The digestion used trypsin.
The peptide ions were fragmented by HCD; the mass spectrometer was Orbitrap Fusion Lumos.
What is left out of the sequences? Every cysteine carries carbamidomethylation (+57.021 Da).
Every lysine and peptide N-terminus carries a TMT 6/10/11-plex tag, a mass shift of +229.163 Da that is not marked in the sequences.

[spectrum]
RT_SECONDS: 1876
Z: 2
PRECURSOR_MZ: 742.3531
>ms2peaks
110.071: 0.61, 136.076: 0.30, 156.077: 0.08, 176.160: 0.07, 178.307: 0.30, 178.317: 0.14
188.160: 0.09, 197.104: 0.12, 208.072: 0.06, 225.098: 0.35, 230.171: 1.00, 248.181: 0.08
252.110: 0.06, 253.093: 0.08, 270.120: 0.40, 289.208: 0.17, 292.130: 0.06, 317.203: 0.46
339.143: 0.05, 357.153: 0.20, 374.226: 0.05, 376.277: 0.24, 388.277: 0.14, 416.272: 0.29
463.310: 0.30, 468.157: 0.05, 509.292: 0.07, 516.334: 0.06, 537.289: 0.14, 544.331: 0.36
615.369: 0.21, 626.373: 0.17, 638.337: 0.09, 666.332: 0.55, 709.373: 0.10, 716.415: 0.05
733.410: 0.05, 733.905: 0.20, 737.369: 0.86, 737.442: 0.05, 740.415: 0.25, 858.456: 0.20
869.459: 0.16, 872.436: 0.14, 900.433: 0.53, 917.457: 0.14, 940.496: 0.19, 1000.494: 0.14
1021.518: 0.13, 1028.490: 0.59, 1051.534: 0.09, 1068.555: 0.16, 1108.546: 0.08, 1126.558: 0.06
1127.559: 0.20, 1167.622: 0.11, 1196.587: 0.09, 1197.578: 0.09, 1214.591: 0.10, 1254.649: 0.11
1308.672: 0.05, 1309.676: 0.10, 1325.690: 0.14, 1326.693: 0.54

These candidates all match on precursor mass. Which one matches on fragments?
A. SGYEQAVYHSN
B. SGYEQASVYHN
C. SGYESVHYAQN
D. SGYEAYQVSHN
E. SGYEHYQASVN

D, sequence SGYEAYQVSHN.

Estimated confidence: secure
Marked peaks: [(110.071, "imm H"), (136.076, "imm Y"), (197.104, "int. SH-CO"), (225.098, "int. SH"), (230.171, "whole tag"), (252.110, "y2-H2O"), (253.093, "y2-NH3"), (270.120, "y2"), (289.208, "a1"), (292.130, "int. YQ"), (317.203, "b1"), (339.143, "y3-H2O"), (357.153, "y3"), (374.226, "b2"), (509.292, "a3"), (537.289, "b3"), (638.337, "a4"), (666.332, "b4"), (709.373, "a5"), (737.369, "b5"), (872.436, "a6"), (900.433, "b6"), (1000.494, "a7"), (1028.490, "b7"), (1127.559, "b8"), (1196.587, "b9-H2O"), (1214.591, "b9")]